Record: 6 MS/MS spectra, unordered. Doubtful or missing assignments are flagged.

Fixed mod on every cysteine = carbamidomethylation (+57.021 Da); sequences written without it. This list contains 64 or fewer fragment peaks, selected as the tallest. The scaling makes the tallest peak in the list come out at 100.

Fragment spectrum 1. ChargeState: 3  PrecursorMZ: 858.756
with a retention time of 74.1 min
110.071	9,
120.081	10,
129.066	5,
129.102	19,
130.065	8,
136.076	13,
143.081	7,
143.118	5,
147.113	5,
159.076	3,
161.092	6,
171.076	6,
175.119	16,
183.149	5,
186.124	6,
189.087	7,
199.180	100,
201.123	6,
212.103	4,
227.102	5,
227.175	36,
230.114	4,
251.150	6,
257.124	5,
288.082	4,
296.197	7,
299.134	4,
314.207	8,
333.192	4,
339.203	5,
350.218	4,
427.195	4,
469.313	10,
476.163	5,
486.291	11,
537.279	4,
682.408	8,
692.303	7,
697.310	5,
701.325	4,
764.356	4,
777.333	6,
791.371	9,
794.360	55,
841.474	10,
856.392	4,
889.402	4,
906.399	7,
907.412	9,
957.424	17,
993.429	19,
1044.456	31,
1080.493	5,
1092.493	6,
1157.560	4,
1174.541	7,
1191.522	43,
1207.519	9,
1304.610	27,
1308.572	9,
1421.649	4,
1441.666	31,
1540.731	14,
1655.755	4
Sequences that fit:
* LLSTGDDFGKVHLFSYPCSQFR, confident
Molecular formula: C117H172N30O34S | Calculated monoisotopic mass: 2573.2373 Da | Bonds covered: 13 of 21 | Observed mass: 2573.246 Da | Residues whose order the peaks leave open: G5-K10, S19-F21
Peak annotations: immonium H at 110.07; immonium F at 120.08; immonium Y at 136.08; TG internal at 159.08; ST-CO internal at 161.09; ST-H2O internal at 171.08; y(1) at 175.12; GK internal at 186.12; ST internal at 189.09; a(2) at 199.18; LS internal at 201.12; b(2) at 227.18; HL internal at 251.15; GDD internal at 288.08; b(3)-H2O at 296.20; b(3) at 314.21; FGK internal at 333.19; VHL internal at 350.22; y(4) at 537.28; y(5) at 697.31; y(6)-NH3 at 777.33; y(6) at 794.36; y(7) at 957.42; y(8) at 1044.46; y(18)^2 at 1080.49; y(20)^2 at 1174.54; y(9) at 1191.52; y(10) at 1304.61; y(11) at 1441.67; y(12) at 1540.73

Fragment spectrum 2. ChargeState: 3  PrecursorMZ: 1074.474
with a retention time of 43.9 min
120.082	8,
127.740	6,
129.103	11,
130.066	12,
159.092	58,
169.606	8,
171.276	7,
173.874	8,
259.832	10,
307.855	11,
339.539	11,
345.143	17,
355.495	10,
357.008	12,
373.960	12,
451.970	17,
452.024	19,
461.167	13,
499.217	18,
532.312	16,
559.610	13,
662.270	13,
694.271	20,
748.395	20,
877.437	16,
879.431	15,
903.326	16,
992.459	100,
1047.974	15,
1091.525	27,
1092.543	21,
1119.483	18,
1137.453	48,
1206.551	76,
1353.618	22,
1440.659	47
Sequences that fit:
* WAYNNSDGGTAWISQESFDVDETDSGAGLK picked at isotope +1, probable
Molecular formula: C139H198N36O53 | Calculated monoisotopic mass: 3219.3905 Da | Bonds covered: 9 of 29 | Observed mass: 3220.400 Da (M+1 peak) | Residues whose order the peaks leave open: W1-A11, W12-E16, T23-D24, S25-K30
Peak annotations: immonium F at 120.08; y(1)-H2O at 129.10; immonium W at 159.09; SQE internal at 345.14; y(6) at 532.31; y(8) at 748.40; y(9) at 877.44; y(10) at 992.46; y(11) at 1091.53; b(11) at 1137.45; y(12) at 1206.55; y(13) at 1353.62; y(14) at 1440.66

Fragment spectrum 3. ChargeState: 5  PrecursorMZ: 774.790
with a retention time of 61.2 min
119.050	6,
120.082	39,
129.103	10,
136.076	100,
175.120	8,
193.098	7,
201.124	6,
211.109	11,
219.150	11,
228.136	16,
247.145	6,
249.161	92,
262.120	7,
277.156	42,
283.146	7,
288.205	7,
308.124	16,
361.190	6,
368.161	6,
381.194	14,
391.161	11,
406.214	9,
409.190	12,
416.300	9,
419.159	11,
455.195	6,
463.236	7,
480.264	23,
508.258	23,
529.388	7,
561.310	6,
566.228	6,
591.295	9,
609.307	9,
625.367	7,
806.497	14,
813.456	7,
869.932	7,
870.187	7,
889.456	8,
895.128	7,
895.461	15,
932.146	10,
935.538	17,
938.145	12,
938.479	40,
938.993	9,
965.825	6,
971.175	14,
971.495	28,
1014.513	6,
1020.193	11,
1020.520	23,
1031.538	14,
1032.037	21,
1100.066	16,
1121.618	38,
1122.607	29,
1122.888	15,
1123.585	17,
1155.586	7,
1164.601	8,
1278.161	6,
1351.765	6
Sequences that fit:
* YIVQSGYFVEENLQ[+0.9840]HWSYFQTKWENYLKLR, possible
* YIVQSGYFVEEN[+0.9840]LQHWSYFQTKWENYLKLR, unlikely
* YIVQSGYFVEENLQHWSYFQ[+0.9840]TKWENYLKLR, unlikely
* YIVQ[+0.9840]SGYFVEENLQHWSYFQTKWENYLKLR, unlikely
Observed mass: 3868.914 Da
Peak annotations under the best match: immonium F at 120.08; immonium Y at 136.08; y(1) at 175.12; FV-CO internal at 219.15; VQ internal at 228.14; FV internal at 247.15; a(2) at 249.16; b(2) at 277.16; y(2) at 288.21; SGY internal at 308.12; GYF internal at 368.16; y(3) at 416.30; SGYF internal at 455.20; y(4) at 529.39; y(8)^2 at 561.31; y(9)^2 at 625.37; y(6) at 806.50; y(12)^2 at 813.46; y(20)^3 at 895.46; y(7) at 935.54; y(21)^3 at 938.48; y(22)^3 at 971.50; y(23)^3 at 1020.52; y(15)^2 at 1031.54; y(15)^2 isotope at 1032.04; y(16)^2 at 1100.07; y(8) at 1121.62; y(26)^3 at 1122.89; y(17)-H2O^2 at 1155.59; y(17)^2 at 1164.60; y(19)^2 at 1278.16

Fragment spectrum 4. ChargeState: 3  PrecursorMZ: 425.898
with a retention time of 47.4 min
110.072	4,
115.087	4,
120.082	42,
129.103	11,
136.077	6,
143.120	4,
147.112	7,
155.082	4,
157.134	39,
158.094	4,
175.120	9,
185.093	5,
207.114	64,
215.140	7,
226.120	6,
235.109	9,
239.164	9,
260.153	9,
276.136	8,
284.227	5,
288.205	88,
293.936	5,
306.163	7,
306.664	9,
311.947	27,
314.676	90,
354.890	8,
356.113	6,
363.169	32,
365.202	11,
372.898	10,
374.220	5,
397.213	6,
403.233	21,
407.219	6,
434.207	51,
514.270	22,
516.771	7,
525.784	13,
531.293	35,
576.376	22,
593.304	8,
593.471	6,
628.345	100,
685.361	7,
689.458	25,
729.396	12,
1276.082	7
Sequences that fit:
* SFQAITPQDLR, confident
Molecular formula: C56H90N16O18 | Calculated monoisotopic mass: 1274.6619 Da | Bonds covered: 9 of 10 | Observed mass: 1274.672 Da | Residues whose order the peaks leave open: S1-F2
Peak annotations: immonium F at 120.08; y(1)-NH3 at 158.09; y(1) at 175.12; a(2) at 207.11; IT internal at 215.14; PQ internal at 226.12; b(2) at 235.11; FQ internal at 276.14; y(2) at 288.21; y(5)-NH3^2 at 306.16; y(5)^2 at 314.68; b(3) at 363.17; y(6)^2 at 365.20; y(3) at 403.23; b(4) at 434.21; y(4)-NH3 at 514.27; y(4) at 531.29; y(5) at 628.35; y(6) at 729.40

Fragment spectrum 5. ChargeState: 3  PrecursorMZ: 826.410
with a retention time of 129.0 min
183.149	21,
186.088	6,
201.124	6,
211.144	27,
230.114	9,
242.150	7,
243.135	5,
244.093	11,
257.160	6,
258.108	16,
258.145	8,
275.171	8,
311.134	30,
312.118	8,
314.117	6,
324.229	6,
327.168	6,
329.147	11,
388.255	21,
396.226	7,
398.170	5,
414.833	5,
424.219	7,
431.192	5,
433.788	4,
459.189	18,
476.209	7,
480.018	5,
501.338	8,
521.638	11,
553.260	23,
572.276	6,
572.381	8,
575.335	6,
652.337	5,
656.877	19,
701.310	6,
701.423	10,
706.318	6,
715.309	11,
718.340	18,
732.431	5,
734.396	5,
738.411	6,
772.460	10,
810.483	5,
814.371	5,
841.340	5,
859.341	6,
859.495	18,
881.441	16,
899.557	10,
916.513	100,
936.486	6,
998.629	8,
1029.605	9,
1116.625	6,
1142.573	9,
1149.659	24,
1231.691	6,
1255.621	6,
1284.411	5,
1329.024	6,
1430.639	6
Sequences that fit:
* QEAFLENEDLGNSLGSAEALLQK picked at isotope +1, likely
* QEAFLENEDLGN[+0.9840]SLGSAEALLQK, unlikely
Observed mass: 2476.208 Da (M+1 peak)
Peak annotations under the best match: SL internal at 201.12; a(2) at 230.11; LQ internal at 242.15; LE internal at 243.14; EN internal at 244.09; y(2)-H2O at 257.16; b(2) at 258.11; y(2)-NH3 at 258.15; y(2) at 275.17; b(3)-H2O at 311.13; b(3)-NH3 at 312.12; b(3) at 329.15; y(3) at 388.26; b(4)-NH3 at 459.19; b(4) at 476.21; y(4) at 501.34; b(5)-NH3 at 572.28; y(5) at 572.38; b(6)-NH3 at 701.31; y(6) at 701.42; b(6) at 718.34; y(7) at 772.46; b(7)-H2O at 814.37; y(8) at 859.50; y(9) at 916.51; y(10) at 1029.61; y(11) at 1116.63

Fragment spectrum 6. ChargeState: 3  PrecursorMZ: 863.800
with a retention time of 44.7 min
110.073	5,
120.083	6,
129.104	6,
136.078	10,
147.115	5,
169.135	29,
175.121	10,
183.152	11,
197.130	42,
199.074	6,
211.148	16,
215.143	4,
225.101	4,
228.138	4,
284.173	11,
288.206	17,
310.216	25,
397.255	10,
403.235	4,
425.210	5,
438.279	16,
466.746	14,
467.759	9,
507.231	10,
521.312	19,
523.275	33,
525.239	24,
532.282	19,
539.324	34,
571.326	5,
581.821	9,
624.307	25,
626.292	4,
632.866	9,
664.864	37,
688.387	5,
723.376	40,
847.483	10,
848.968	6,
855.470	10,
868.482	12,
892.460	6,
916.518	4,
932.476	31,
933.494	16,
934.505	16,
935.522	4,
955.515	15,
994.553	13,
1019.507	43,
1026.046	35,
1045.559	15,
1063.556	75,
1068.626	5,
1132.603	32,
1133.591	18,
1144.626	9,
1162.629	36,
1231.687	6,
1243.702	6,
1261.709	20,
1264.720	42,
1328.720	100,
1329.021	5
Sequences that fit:
* PLVQTPPGGSEVVPVISPM[+15.9949]YQLHK, confident
Molecular formula: C118H189N29O34S | Calculated monoisotopic mass: 2588.3672 Da | Bonds covered: 17 of 23 | Observed mass: 2588.378 Da | Residues whose order the peaks leave open: P1-L2, P6-G9, P18-M19, Y20-Q21
Peak annotations: immonium H at 110.07; y(1)-H2O at 129.10; immonium Y at 136.08; y(1) at 147.12; VP-CO internal at 169.14; a(2) at 183.15; VP internal at 197.13; b(2) at 211.15; VQ internal at 228.14; y(2) at 284.17; b(3) at 310.22; y(3) at 397.26; b(4) at 438.28; y(7)^2 at 466.75; b(5)-H2O at 521.31; PPGGSE internal at 525.24; b(5) at 539.32; y(11)-CH4SO^2 at 632.87; y(11)^2 at 664.86; y(5) at 688.39; b(9) at 847.48; y(7)-CH4SO at 868.48; b(10)-H2O at 916.52; y(7) at 932.48; b(10) at 934.51; y(8)-CH4SO at 955.52; y(8) at 1019.51; y(19)^2 at 1026.05; b(11)-H2O at 1045.56; b(11) at 1063.56; y(9) at 1132.60; b(12)-H2O at 1144.63; b(12) at 1162.63; y(10) at 1231.69; b(13)-H2O at 1243.70; b(13) at 1261.71; y(11)-CH4SO at 1264.72; y(11) at 1328.72

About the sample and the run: Taxon: Homo sapiens. The protease used was trypsin. Fragmentation type: HCD.